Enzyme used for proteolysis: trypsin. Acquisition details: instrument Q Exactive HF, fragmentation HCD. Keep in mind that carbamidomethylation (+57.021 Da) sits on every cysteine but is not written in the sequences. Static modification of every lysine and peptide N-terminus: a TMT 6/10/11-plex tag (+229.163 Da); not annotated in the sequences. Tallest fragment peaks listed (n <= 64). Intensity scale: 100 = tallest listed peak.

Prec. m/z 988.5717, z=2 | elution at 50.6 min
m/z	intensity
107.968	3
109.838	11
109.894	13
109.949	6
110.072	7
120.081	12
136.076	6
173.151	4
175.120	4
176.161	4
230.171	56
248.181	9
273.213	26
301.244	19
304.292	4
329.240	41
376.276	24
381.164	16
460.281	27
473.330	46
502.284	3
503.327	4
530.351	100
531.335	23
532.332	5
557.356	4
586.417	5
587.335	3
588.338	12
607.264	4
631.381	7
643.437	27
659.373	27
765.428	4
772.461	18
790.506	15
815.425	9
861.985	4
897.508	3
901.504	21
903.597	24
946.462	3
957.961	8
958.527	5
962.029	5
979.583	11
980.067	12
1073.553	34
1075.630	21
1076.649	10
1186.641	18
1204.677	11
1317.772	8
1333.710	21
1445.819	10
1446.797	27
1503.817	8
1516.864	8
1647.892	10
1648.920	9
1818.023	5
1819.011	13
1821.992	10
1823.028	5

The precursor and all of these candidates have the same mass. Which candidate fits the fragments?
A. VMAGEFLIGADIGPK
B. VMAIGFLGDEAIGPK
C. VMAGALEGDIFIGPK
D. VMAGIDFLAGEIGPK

C; VMAGALEGDIFIGPK. Match counts for b and y ions: 13 for A, 13 for B, 24 for C and 14 for D.

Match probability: 0.90
Other candidates: VMAGALEGDLFIGPK, probability 0.10
Matched peaks for the first candidate: 120.081 imm(F); 230.171 whole tag; 301.244 a1; 329.240 b1; 376.276 y1; 460.281 b2; 473.330 y2; 503.327 a3; 530.351 y3; 588.338 b4; 631.381 a5; 643.437 y4; 659.373 b5; 772.461 b6; 790.506 y5; 901.504 b7; 903.597 y6; 958.527 b8; 980.067 prec-NH3 2+; 1073.553 b9; 1075.630 y8; 1186.641 b10; 1204.677 y9; 1317.772 y10; 1333.710 b11; 1445.819 y12; 1446.797 b12; 1503.817 b13; 1516.864 y13; 1647.892 y14